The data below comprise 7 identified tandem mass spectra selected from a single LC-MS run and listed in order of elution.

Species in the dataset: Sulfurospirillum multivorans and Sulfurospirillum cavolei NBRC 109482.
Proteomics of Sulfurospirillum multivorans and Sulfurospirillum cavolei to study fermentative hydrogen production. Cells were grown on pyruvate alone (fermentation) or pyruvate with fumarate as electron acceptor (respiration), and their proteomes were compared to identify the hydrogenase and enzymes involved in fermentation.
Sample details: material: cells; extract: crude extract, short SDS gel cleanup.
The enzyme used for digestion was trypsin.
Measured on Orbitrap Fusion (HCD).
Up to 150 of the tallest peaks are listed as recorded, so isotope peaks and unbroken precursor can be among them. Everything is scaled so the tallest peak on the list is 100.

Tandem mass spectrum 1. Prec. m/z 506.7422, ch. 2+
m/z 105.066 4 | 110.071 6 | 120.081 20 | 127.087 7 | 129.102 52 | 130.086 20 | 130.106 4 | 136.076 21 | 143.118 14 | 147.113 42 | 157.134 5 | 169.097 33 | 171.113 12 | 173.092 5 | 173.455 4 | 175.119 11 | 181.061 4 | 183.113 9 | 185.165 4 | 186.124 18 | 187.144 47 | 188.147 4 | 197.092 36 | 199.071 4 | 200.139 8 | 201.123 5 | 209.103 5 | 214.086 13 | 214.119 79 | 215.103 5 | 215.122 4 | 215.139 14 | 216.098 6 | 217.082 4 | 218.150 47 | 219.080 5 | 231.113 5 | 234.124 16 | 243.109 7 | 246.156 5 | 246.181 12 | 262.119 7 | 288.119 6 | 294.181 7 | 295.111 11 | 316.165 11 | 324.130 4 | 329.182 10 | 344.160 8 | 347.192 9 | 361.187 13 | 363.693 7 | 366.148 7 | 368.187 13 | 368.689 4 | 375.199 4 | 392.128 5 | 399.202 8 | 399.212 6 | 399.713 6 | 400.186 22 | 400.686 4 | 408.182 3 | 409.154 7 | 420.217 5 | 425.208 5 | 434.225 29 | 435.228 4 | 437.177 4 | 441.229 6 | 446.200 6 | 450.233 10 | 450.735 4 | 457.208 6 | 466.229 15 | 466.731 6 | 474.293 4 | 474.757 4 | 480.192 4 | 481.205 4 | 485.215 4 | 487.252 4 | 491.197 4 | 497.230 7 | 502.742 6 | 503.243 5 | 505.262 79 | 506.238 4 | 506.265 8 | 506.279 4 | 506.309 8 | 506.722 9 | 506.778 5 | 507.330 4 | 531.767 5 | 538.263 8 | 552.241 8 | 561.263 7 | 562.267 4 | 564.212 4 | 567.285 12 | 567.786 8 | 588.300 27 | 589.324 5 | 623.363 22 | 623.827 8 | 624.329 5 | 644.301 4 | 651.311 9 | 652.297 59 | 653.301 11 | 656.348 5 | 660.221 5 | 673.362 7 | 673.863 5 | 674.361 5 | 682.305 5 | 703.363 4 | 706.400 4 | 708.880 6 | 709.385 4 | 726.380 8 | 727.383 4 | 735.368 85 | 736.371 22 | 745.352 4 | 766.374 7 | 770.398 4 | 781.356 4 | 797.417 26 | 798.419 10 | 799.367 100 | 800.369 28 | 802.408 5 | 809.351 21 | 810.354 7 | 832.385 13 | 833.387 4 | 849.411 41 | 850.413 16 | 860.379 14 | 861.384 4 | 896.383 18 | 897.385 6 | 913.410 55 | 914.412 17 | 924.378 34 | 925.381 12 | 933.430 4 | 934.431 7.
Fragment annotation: y1 +K (147.113); y2 +A (218.150); y3 +E (347.192); y4 +S (434.225); y6 +M[Oxidation]A (652.297); y7 +F (799.367); y7(2+) (400.186); y8 +N (913.410); y8(2+) (457.208); b2 +VN (214.119); b3 +F (361.187); y1-18 (129.102); y1-17 (130.086); y2-18 (200.139); y2-17 (201.123); y3-18 (329.182); y4-17(2+) (209.103); y5-18 (487.252); y6-64 (588.300); y7-64 (735.368); y7-18 (781.356); y7-64(2+) (368.187); y8-64 (849.411); y8-17 (896.383); y8-64(2+) (425.208); b2-17 (197.092); b3-17 (344.160); b4-17 (491.197); a2 (186.124); internal-SE-18 (199.071); internal-SE (217.082); internal-M[Oxidation]A (219.080); internal-NF-28 (234.124); internal-NF (262.119); internal-ASE (288.119); internal-FM[Oxidation] (295.111); internal-FM[Oxidation]A (366.148); internal-NFM[Oxidation] (409.154); internal-NFM[Oxidation]A (480.192); imm(F) (120.081); y1-18+i (130.106); b2+i (215.122); y7-64(2+)+i (368.689); y7(2+)+i (400.686); y4+i (435.228); y6+i (653.301); y7-64+i (736.371); y7+i (800.369); y8-64+i (850.413); y8-17+i (897.385); y8+i (914.412)
Sequence: VNFM[Oxidation]ASEAK
Chance of being right: 99%

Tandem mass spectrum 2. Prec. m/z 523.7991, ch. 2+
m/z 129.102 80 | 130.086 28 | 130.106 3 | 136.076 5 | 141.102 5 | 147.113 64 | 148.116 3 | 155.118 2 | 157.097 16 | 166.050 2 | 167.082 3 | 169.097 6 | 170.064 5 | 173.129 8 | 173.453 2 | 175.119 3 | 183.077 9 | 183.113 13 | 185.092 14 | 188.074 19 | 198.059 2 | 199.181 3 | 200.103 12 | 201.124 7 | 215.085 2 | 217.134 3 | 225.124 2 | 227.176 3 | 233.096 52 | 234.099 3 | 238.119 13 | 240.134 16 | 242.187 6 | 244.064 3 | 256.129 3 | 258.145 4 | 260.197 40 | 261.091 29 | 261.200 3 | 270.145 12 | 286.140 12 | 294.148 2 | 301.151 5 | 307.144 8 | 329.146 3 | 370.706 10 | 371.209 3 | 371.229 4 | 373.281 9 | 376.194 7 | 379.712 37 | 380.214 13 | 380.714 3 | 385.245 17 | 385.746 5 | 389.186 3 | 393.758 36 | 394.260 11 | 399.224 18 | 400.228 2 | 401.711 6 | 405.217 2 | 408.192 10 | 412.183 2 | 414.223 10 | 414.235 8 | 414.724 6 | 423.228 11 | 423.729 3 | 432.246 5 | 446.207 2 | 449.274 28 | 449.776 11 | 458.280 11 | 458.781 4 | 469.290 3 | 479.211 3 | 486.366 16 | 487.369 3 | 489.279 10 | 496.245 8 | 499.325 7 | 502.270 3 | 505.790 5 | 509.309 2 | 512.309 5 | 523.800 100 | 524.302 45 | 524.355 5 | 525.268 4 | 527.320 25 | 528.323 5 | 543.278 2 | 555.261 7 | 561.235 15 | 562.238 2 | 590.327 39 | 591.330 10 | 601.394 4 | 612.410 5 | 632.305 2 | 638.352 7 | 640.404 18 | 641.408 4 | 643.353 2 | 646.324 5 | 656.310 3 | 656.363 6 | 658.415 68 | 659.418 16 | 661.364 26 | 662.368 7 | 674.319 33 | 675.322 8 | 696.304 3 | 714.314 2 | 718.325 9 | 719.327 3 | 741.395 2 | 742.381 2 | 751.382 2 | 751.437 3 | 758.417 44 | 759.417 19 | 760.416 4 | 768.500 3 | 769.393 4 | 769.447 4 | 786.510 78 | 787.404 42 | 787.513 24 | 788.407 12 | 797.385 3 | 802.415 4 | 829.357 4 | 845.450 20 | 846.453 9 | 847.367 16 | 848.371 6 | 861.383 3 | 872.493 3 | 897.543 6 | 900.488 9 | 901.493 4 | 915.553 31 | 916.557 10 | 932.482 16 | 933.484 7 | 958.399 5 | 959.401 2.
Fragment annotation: y1 +K (147.113); y2 +I (260.197); y3 +I (373.281); y4 +I (486.366); y5 +D (601.394); y6 +G (658.415); y7 +K (786.510); y7(2+) (393.758); y8 +E (915.553); y8(2+) (458.280); b2 +ME (261.091); b3 +K (389.186); b4 +G (446.207); b5 +D (561.235); b6 +I (674.319); b7 +I (787.404); b8 +I (900.488); y1-18 (129.102); y1-17 (130.086); y2-18 (242.187); y6-18 (640.404); y7-18 (768.500); y7-17(2+) (385.245); y8-18 (897.543); y8-18(2+) (449.274); b6-18 (656.310); b7-18 (769.393); a2 (233.096); a6 (646.324); a8 (872.493); p(2+) (523.800); internal-II-28 (199.181); internal-II (227.176); internal-EK-18 (240.134); internal-EK (258.145); internal-GDI (286.140); internal-KGD (301.151); internal-GDII (399.224); internal-KGDI (414.235); y1-18+i (130.106); y1+i (148.116); a2+i (234.099); y2+i (261.200); y7-17(2+)+i (385.746); y7(2+)+i (394.260); internal-GDII+i (400.228); y8-18(2+)+i (449.776); y8(2+)+i (458.781); y4+i (487.369); p(2+)+i (524.302); b5+i (562.238); y6-18+i (641.408); y6+i (659.418); b6+i (675.322); y7+i (787.513); b7+i (788.407); b8+i (901.493); y8+i (916.557)
Sequence: MEKGDIIIK
Chance of being right: 99%

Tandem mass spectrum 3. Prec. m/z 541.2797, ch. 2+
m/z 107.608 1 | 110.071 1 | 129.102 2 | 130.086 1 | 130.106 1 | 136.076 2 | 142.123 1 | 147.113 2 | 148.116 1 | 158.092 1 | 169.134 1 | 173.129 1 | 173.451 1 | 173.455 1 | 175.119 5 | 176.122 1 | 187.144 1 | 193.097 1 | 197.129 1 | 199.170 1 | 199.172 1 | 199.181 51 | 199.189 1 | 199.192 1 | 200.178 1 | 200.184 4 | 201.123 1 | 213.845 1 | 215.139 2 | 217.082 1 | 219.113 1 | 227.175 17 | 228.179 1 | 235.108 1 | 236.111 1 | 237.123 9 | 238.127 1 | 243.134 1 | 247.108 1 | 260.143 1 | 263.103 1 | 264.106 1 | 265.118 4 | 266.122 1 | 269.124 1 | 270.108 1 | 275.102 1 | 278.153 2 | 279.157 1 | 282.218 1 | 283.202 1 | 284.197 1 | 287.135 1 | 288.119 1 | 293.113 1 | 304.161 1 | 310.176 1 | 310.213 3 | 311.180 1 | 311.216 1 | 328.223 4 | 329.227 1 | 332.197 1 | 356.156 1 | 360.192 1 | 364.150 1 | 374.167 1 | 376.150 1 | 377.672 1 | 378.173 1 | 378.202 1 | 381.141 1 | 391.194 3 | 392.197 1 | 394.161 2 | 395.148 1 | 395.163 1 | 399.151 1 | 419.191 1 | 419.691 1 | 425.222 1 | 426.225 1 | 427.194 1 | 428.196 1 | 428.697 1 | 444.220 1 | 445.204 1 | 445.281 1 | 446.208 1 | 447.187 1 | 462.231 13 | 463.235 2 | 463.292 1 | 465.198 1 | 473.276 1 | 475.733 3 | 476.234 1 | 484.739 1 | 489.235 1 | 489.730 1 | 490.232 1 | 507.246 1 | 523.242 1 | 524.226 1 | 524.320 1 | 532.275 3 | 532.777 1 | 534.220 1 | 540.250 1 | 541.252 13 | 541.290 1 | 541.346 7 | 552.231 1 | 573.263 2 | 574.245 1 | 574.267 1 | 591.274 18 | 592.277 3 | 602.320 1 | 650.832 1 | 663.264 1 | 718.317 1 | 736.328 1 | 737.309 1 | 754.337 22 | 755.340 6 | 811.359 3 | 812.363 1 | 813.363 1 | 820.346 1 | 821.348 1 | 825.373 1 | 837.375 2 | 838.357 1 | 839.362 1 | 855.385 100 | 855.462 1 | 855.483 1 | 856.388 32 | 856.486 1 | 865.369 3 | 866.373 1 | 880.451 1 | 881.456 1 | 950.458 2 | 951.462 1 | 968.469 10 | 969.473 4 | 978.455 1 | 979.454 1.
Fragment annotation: y1 +R (175.119); y2 +E (304.161); y3 +S (391.194); y4 +A (462.231); y5 +E (591.274); y6 +Y (754.337); y6(2+) (377.672); y7 +T (855.385); y7(2+) (428.196); y8 +I (968.469); y8(2+) (484.739); b2 +II (227.175); b3 +T (328.223); y1-17 (158.092); y2-17 (287.135); y3-17 (374.167); y4-18 (444.220); y4-17 (445.204); y5-18 (573.263); y5-17 (574.245); y6-18 (736.328); y6-17 (737.309); y7-18 (837.375); y7-17 (838.357); y7-18(2+) (419.191); y8-18 (950.458); y8-18(2+) (475.733); b3-18 (310.213); b4-18 (473.276); b5-18 (602.320); a2 (199.181); p-18(2+) (532.275); internal-IT-28 (187.144); internal-IT-18 (197.129); internal-IT (215.139); internal-SE (217.082); internal-TY-28 (237.123); internal-TY-18 (247.108); internal-TY (265.118); internal-EAS-18 (270.108); internal-YE-18 (275.102); internal-EAS (288.119); internal-YE (293.113); internal-ITY-18 (360.192); internal-YEA (364.150); internal-TYE-18 (376.150); internal-ITY (378.202); internal-TYE (394.161); internal-TYEA (465.198); internal-ITYE (507.246); imm(Y) (136.076); y1+i (176.122); b2+i (228.179); internal-TY-28+i (238.127); internal-TY+i (266.122); b3-18+i (311.216); b3+i (329.227); y6(2+)+i (378.173); y3+i (392.197); internal-TYE+i (395.163); y7-18(2+)+i (419.691); y7(2+)+i (428.697); y4-17+i (446.208); y4+i (463.235); y8-18(2+)+i (476.234); p-18(2+)+i (532.777); y5-18+i (574.267); y5+i (592.277); y6+i (755.340); y7-17+i (839.362); y7+i (856.388); y8-18+i (951.462); y8+i (969.473)
Sequence: IITYEASER
Chance of being right: 99%

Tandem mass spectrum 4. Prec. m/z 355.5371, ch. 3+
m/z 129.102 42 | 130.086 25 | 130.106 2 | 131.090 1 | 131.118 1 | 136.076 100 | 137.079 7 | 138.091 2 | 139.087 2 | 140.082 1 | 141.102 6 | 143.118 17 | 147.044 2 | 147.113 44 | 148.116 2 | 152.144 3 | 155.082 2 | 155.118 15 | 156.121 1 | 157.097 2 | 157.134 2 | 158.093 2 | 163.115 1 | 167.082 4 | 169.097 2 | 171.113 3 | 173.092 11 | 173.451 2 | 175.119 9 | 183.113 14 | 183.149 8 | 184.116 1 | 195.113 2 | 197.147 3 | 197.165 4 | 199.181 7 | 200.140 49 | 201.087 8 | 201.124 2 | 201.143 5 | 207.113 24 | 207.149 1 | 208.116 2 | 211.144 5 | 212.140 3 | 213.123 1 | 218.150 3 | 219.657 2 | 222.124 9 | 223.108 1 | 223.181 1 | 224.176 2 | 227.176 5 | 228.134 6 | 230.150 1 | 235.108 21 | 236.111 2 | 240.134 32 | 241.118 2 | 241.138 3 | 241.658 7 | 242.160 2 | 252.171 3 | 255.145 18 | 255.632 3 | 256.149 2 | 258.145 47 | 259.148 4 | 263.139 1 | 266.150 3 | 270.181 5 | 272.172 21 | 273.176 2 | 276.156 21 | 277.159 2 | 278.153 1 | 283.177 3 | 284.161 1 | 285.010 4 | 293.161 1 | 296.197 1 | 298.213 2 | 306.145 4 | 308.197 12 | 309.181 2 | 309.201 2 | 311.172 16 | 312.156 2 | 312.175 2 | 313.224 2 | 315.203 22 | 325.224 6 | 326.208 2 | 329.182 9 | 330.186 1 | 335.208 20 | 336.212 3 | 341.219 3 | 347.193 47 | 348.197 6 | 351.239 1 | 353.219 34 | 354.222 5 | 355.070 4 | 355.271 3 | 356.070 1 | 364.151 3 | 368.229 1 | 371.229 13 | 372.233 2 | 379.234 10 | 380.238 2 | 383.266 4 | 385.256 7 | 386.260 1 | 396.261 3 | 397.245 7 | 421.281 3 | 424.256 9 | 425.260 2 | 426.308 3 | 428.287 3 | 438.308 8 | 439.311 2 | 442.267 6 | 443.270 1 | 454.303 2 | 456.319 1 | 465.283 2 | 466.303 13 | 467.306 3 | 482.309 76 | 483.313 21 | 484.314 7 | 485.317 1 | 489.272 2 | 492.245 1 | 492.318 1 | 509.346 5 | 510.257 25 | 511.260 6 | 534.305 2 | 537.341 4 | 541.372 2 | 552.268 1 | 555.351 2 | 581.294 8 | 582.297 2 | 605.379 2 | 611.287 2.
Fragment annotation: y1 +K (147.113); y2 +E (276.156); y3 +A (347.193); y4 +Y (510.257); y4(2+) (255.632); y5 +A (581.294); b2 +EK (258.145); b3 +L (371.229); b5 +LA (555.351); y1-18 (129.102); y1-17 (130.086); y3-18 (329.182); y4-18 (492.245); b2-18 (240.134); b2-17 (241.118); b3-18 (353.219); b4-18 (466.303); b5-18 (537.341); a2 (230.150); internal-AE-28 (173.092); internal-LL-28 (199.181); internal-AE (201.087); internal-AY-28 (207.113); internal-LL (227.176); internal-AY (235.108); internal-LLA (298.213); internal-AYA (306.145); internal-KLL (355.271); internal-YAE (364.151); internal-KLLA (426.308); imm(Y) (136.076); y1-18+i (130.106); y1-17+i (131.090); imm(Y)+i (137.079); y1+i (148.116); internal-AY-28+i (208.116); internal-AY+i (236.111); b2-18+i (241.138); b2+i (259.148); y2+i (277.159); y3-18+i (330.186); y3+i (348.197); b3-18+i (354.222); b3+i (372.233); b4-18+i (467.306); y4+i (511.260); y5+i (582.297)
Sequence: EKLLAYAEK
Chance of being right: 99%

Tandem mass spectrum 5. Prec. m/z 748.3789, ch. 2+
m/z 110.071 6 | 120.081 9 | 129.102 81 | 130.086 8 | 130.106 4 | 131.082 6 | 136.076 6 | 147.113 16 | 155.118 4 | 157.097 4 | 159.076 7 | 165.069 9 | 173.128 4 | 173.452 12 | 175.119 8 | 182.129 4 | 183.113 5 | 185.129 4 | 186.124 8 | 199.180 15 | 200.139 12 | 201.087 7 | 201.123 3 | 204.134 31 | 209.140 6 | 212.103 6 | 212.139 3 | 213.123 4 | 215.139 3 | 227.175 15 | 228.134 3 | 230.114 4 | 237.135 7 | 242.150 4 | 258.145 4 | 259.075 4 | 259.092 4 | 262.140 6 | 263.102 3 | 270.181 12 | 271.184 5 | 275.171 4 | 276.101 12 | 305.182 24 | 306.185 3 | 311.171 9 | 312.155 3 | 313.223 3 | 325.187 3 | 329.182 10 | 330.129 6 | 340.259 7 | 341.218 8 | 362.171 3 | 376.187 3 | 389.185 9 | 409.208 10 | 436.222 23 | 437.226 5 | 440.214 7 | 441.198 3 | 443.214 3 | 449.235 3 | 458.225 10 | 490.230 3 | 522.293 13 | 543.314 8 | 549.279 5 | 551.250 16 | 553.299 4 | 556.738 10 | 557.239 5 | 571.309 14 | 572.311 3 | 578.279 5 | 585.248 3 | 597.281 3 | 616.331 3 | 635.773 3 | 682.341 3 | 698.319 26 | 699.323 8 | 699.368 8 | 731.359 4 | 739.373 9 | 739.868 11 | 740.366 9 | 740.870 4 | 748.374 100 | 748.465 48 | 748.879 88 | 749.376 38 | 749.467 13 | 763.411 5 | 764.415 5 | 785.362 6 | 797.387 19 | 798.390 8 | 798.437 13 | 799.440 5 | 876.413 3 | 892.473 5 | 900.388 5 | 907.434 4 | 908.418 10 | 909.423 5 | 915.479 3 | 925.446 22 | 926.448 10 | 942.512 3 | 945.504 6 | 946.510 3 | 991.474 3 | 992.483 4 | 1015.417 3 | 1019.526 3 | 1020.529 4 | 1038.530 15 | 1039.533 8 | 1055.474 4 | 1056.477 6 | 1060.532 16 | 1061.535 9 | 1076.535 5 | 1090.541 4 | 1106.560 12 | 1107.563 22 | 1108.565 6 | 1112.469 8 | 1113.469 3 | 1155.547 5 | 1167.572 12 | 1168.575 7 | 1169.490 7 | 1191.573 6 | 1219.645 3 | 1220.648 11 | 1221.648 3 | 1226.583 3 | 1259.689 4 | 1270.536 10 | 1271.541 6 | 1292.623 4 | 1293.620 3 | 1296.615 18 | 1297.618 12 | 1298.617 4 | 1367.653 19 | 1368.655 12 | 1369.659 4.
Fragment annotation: y1 +K (147.113); y2 +G (204.134); y3 +T (305.182); y4 +M (436.222); y5 +D (551.250); y6 +F (698.319); y7 +V (797.387); y8 +Q (925.446); y9 +I (1038.530); y10 +E (1167.572); y11 +E (1296.615); y12 +A (1367.653); b2 +KA (200.139); b3 +E (329.182); b4 +E (458.225); b5 +I (571.309); b6 +Q (699.368); b7 +V (798.437); b8 +F (945.504); b9 +D (1060.532); b10 +M (1191.573); b11 +T (1292.623); y1-18 (129.102); y1-17 (130.086); y2-18 (186.124); y8-18 (907.434); y8-17 (908.418); b2-18 (182.129); b2-17 (183.113); b3-18 (311.171); b3-17 (312.155); b4-18 (440.214); b4-17 (441.198); b5-18 (553.299); b6-17 (682.341); a5 (543.314); p-18(2+) (739.373); p-17(2+) (739.868); p(2+) (748.374); internal-TG-28 (131.082); internal-TG (159.076); internal-AE (201.087); internal-QV (228.134); internal-IQ (242.150); internal-EE (259.092); internal-FD (263.102); internal-AEE (330.129); internal-IQV (341.218); internal-VFD (362.171); internal-AEEI (443.214); internal-QVFD (490.230); imm(F) (120.081); y1-18+i (130.106); y3+i (306.185); y4+i (437.226); b5+i (572.311); y6+i (699.323); p-17(2+)+i (740.366); p-17(2+)+2i (740.870); p(2+)+i (748.879); p(2+)+2i (749.376); y7+i (798.390); b7+i (799.440); y8-17+i (909.423); y8+i (926.448); b8+i (946.510); y9+i (1039.533); b9+i (1061.535); y10+i (1168.575); b11+i (1293.620); y11+i (1297.618); y11+2i (1298.617); y12+i (1368.655); y12+2i (1369.659)
Sequence: KAEEIQVFDMTGK
Chance of being right: 99%

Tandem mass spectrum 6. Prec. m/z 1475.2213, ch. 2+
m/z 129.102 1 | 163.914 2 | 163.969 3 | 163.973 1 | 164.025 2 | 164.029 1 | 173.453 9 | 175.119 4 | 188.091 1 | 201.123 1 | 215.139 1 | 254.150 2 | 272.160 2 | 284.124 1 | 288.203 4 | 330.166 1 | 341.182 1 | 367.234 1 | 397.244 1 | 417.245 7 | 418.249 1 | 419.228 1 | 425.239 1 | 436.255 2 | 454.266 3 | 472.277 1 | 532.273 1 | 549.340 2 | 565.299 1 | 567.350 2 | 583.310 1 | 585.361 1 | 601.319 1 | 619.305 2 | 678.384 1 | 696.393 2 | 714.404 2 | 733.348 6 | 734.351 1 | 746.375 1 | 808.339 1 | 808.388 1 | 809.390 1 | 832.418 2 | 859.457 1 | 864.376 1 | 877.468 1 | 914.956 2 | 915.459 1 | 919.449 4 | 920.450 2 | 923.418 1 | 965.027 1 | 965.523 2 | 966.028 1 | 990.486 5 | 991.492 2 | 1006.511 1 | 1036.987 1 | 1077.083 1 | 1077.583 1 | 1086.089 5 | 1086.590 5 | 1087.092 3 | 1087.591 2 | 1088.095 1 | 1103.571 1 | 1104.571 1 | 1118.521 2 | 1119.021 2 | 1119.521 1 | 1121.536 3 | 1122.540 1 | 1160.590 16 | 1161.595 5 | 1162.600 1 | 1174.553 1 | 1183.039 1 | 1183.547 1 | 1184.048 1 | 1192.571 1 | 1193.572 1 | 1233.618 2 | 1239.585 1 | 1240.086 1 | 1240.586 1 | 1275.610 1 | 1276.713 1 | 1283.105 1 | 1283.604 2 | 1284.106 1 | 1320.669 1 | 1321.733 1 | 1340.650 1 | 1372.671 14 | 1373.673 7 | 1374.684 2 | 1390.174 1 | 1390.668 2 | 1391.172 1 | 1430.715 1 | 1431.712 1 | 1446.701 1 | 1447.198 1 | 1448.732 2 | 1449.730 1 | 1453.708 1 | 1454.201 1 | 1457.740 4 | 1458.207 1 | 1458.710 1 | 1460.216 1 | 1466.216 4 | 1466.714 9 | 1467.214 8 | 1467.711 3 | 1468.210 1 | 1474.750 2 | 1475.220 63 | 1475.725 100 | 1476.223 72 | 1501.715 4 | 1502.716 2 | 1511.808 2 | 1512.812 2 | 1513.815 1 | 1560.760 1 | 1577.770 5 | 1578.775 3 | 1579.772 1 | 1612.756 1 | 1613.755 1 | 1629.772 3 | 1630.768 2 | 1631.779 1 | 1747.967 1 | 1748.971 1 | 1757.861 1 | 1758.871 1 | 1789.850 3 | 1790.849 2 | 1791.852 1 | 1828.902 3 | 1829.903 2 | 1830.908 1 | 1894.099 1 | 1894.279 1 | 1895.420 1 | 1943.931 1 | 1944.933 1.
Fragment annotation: y1 +R (175.119); y2 +L (288.203); y3 +E (417.245); y4 +D (532.273); y5 +S (619.305); y6 +N (733.348); y7 +V (832.418); y8 +S (919.449); y9 +A (990.486); y10 +L (1103.571); y11 +G (1160.590); y12 +D (1275.610); y13 +P (1372.671); y14 +E (1501.715); y15 +Q (1629.772); y16 +K (1757.861); y17 +A (1828.902); y17(2+) (914.956); y18 +D (1943.931); y19(2+) +E (1036.987); y20(2+) +Y (1118.521); y21(2+) +E (1183.039); y22(2+) +L (1239.585); y23(2+) +S (1283.105); y25(2+) +TL (1390.174); y26(2+) +L (1446.701); b3 +GLT (272.160); b5 +LS (472.277); b6 +L (585.361); b7 +E (714.404); b8 +Y (877.468); b9 +E (1006.511); b10 +D (1121.536); b11 +A (1192.571); b12 +K (1320.669); b13 +Q (1448.732); b14 +E (1577.770); b16 +PD (1789.850); y15-17 (1612.756); b3-18 (254.150); b4-18 (367.234); b5-18 (454.266); b6-18 (567.350); b7-18 (696.393); b8-18 (859.457); b11-18 (1174.553); b13-18 (1430.715); p-18(2+) (1466.216); p-17(2+) (1466.714); p(2+) (1475.220); internal-LS (201.123); internal-LT (215.139); internal-SLE (330.166); y3+i (418.249); y6+i (734.351); y17(2+)+i (915.459); y8+i (920.450); y9+i (991.492); y10+i (1104.571); y20(2+)+i (1119.021); y20(2+)+2i (1119.521); b10+i (1122.540); y11+i (1161.595); y11+2i (1162.600); y21(2+)+i (1183.547); y21(2+)+2i (1184.048); b11+i (1193.572); y22(2+)+i (1240.086); y22(2+)+2i (1240.586); y23(2+)+i (1283.604); y23(2+)+2i (1284.106); y13+i (1373.673); y13+2i (1374.684); y25(2+)+i (1390.668); y25(2+)+2i (1391.172); b13-18+i (1431.712); y26(2+)+i (1447.198); b13+i (1449.730); p-17(2+)+i (1467.214); p-17(2+)+2i (1467.711); p-17(2+)+3i (1468.210); p(2+)+i (1475.725); p(2+)+2i (1476.223); y14+i (1502.716); b14+i (1578.775); b14+2i (1579.772); y15-17+i (1613.755); y15+i (1630.768); y15+2i (1631.779); y16+i (1758.871); b16+i (1790.849); b16+2i (1791.852); y17+i (1829.903); y17+2i (1830.908); y18+i (1944.933)
Sequence: GLTLSLEYEDAKQEPDGLASVNSDELR
Chance of being right: 99%

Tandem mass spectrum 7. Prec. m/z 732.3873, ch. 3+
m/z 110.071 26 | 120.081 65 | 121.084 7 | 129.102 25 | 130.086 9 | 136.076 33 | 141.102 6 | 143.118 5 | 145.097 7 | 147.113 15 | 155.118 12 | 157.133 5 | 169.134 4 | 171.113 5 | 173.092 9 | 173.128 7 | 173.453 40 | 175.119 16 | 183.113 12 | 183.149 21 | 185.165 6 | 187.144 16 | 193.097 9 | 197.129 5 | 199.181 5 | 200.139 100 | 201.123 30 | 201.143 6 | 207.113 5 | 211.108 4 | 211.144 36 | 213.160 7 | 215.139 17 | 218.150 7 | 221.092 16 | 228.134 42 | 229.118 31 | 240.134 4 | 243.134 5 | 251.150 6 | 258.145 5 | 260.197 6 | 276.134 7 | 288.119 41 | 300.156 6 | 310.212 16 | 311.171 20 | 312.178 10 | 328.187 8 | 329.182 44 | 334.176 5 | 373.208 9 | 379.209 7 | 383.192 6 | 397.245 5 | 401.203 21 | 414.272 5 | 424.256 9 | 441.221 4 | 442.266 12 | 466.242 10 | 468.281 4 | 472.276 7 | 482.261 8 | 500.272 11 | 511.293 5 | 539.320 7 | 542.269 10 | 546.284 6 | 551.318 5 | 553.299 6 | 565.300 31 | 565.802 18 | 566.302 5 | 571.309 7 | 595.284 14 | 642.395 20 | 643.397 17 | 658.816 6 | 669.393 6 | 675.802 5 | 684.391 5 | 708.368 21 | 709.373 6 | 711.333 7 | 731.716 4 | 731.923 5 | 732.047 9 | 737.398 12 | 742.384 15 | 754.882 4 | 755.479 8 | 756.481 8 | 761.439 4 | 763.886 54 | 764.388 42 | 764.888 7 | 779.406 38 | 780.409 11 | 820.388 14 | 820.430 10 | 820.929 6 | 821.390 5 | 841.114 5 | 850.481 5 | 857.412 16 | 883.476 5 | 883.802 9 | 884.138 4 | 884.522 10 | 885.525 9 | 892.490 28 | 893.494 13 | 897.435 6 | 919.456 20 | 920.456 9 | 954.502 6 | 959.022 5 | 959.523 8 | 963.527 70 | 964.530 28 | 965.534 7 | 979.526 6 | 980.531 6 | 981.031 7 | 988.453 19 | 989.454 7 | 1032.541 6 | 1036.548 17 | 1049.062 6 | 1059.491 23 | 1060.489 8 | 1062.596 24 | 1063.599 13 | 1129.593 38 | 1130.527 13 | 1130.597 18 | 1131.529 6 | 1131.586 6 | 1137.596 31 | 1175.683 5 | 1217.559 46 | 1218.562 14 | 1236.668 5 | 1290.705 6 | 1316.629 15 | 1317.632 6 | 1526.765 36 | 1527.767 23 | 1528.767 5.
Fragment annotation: y1 +R (175.119); y3 +EH (441.221); y4 +T (542.269); y6 +TV (742.384); y7 +D (857.412); y8 +M (988.453); y9 +A (1059.491); y10 +A (1130.527); y11 +S (1217.559); y12 +V (1316.629); y12(2+) (658.816); y14 +PL (1526.765); y14(2+) (763.886); y15(2+) +I (820.430); b2 +NI (228.134); b3 +T (329.182); b4 +L (442.266); b6 +NI (669.393); y14-18(2+) (754.882); y19-17(2+) (1032.541); b2-17 (211.108); b3-18 (311.171); b4-18 (424.256); a2 (200.139); a4 (414.272); internal-VSA-18 (240.134); internal-VSA (258.145); internal-PLV (310.212); internal-PLVS (397.245); internal-PLVSA (468.281); internal-PLVSAA (539.320); imm(H) (110.071); a2+i (201.143); y14(2+)+i (764.388); y14(2+)+2i (764.888); y15(2+)+i (820.929); y8+i (989.454); y9+i (1060.489); y10+i (1131.529); y11+i (1218.562); y12+i (1317.632); y14+i (1527.767); y14+2i (1528.767)
Sequence: NITLNIPLVSAAMDTVTEHR
Chance of being right: 99%
Apparently also in the isolation window: DLVTGELWAYVAK (2+), giving y1 (147.113); y2 (218.150); b2 (229.118); b3 (328.187); y5 (551.318); y6 (737.398); y7 (850.481); y8 (979.526); y9 (1036.548); y10 (1137.596); y11 (1236.668)